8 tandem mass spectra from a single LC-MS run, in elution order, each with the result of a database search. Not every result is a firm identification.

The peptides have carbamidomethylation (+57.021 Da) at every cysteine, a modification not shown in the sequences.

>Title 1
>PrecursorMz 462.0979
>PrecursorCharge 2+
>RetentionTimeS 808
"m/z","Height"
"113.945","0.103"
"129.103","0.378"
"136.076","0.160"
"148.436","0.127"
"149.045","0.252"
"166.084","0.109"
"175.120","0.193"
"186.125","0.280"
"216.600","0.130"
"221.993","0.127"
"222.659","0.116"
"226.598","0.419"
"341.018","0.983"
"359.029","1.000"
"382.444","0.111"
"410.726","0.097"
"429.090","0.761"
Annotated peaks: no assignments
Peptide call: unidentified
Precursor neutral mass: 922.181 Da

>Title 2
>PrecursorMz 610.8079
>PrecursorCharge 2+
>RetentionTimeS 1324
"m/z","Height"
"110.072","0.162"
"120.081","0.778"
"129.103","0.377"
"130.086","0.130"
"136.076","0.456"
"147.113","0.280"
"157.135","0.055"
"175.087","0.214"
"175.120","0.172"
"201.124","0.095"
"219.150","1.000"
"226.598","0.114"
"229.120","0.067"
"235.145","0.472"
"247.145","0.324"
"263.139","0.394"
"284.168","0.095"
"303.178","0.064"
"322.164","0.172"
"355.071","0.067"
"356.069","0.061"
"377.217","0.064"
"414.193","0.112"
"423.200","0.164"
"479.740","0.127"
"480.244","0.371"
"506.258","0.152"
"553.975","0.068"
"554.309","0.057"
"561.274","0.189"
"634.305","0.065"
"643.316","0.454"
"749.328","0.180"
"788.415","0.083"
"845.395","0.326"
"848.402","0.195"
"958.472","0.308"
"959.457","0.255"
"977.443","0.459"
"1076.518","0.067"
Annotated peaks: no assignments
Peptide call: not identified
Precursor neutral mass: 1219.601 Da

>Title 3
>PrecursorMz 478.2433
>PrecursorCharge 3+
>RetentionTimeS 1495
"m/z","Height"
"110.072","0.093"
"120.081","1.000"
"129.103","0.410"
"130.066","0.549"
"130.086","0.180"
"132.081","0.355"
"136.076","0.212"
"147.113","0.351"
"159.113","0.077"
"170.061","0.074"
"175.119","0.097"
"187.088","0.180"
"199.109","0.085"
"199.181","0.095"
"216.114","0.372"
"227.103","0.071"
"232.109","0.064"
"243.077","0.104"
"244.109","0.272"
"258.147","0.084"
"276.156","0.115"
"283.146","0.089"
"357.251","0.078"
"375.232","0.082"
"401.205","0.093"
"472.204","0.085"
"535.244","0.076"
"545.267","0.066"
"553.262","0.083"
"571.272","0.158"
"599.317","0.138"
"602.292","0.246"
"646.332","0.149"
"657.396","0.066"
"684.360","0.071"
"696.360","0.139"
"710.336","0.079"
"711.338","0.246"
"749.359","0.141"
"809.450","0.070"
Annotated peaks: no assignments
Peptide call: no confident match
Precursor neutral mass: 1431.708 Da

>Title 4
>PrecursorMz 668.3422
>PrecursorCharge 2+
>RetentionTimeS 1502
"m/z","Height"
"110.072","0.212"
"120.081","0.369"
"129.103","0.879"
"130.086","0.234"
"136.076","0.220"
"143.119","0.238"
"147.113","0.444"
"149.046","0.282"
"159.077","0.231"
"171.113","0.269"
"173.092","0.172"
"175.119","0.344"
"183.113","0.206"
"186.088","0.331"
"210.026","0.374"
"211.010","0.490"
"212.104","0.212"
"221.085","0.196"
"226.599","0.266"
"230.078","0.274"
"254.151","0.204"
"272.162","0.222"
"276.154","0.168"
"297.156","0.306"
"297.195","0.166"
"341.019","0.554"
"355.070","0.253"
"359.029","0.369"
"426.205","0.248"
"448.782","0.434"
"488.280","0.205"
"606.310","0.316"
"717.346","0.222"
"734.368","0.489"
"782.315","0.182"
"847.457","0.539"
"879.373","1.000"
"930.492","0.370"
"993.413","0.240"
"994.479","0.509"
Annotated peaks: no assignments
Peptide call: no reliable match
Precursor neutral mass: 1334.670 Da

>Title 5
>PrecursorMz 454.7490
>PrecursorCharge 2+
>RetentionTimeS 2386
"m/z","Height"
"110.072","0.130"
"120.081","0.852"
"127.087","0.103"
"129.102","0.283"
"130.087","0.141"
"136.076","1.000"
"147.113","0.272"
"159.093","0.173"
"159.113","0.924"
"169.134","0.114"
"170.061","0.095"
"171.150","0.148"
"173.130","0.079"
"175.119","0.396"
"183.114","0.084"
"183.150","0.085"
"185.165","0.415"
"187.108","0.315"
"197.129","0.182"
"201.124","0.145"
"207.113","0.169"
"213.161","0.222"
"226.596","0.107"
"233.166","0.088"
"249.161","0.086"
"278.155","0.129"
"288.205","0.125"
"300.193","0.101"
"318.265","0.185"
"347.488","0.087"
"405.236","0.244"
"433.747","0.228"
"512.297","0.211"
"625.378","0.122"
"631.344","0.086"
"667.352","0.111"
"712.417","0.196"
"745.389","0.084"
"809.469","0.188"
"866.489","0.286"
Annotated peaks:
F immonium: 120.081
y1-H2O: 129.102
y1-NH3: 130.087
y1: 147.113
y2: 278.155
b5: 631.344
y5: 667.352
Peptide call: QLFLEMK (weak)
Precursor neutral mass: 907.483 Da
Another precursor seems to contribute: SVIVVGPSLSLHR/3 at m/z 455.28, with y1 175.119, b2 187.108, b3 300.193, y4 512.297, y5 625.378, y8 866.489

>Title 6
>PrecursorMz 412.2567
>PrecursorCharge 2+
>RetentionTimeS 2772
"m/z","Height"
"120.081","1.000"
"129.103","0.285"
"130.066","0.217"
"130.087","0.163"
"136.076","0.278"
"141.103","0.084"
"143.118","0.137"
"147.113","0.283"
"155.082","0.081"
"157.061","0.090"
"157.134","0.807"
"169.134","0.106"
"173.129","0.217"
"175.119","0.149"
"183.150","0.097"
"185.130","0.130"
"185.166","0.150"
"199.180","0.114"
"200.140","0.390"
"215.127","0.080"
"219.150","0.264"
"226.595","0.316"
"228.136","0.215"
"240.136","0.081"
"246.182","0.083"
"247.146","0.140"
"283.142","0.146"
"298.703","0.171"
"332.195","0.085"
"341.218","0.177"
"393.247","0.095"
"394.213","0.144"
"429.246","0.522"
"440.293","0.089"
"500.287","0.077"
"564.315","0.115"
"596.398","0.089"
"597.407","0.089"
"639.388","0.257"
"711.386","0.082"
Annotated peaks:
F immonium: 120.081
y1-H2O: 129.103
y1-NH3: 130.087
y1: 147.113
a2: 157.134
b2: 185.130
y2: 246.182
b3: 332.195
y3: 393.247
int(FVF): 394.213
y5: 639.388
Peptide call: AIFVFVK (moderate)
Precursor neutral mass: 822.499 Da

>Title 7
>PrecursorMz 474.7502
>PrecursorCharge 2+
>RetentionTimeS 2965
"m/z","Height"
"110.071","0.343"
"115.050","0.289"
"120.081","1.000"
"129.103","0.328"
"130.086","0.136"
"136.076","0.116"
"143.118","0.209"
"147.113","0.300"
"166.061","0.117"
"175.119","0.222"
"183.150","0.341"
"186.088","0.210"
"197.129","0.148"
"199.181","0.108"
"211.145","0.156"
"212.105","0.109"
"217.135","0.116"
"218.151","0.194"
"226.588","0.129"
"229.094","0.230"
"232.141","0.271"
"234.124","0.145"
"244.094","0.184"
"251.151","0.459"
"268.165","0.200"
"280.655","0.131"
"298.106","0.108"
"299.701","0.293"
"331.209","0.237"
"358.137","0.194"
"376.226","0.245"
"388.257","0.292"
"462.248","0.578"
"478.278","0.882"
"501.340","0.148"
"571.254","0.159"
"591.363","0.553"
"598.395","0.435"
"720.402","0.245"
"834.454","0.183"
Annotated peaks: no assignments
Peptide call: no confident match
Precursor neutral mass: 947.486 Da

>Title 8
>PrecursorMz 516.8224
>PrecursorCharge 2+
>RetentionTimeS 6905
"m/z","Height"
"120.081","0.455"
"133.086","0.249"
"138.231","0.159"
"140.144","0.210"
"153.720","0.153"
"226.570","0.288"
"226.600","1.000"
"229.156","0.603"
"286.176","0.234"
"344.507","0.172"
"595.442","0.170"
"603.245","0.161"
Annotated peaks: no assignments
Peptide call: no confident match
Precursor neutral mass: 1031.630 Da

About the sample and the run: The sample was sourced from Arabidopsis thaliana. Thylakoid proteins reduced (TCEP), alkylated (iodoacetamide), trypsin in-solution digest, C18 desalting; nano-LC (Ultimate 3000, PepMap C18) on Orbitrap Exploris 240 with a long acetonitrile gradient; 15N metabolic labelling for turnover. The sample: strain: Col-0; genotype: wild type; treatment: 15N metabolic labelling. The enzyme used for digestion was trypsin. Fragmentation was carried out by HCD, with Orbitrap Exploris 240 as the instrument.